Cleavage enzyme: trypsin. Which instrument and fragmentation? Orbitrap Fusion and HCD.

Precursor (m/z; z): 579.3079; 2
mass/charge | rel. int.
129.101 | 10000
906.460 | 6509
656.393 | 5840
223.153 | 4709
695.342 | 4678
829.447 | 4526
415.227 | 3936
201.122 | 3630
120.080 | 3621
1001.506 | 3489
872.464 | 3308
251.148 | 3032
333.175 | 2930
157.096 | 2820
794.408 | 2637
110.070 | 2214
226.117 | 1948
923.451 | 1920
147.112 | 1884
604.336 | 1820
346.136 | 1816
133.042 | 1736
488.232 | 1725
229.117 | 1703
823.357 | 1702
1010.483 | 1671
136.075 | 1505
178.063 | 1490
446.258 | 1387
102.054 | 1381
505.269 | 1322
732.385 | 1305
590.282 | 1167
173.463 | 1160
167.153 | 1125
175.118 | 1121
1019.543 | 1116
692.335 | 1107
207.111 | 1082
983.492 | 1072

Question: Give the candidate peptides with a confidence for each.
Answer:
#1 GVESEPLIGEK, probability 99%

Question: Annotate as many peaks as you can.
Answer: 102.054 (E immonium); 129.101 (a2); 147.112 (y1); 157.096 (b2); 333.175 (y3); 446.258 (y4); 656.393 (y6); 872.464 (y8); 983.492 (y9-H2O); 1001.506 (y9)
Further peaks fit a co-eluting peptide: FSEVGQTSFR (2+, m/z 579.28): 175.118 (y1); 695.342 (y6); 794.408 (y7); 923.451 (y8); 1010.483 (y9)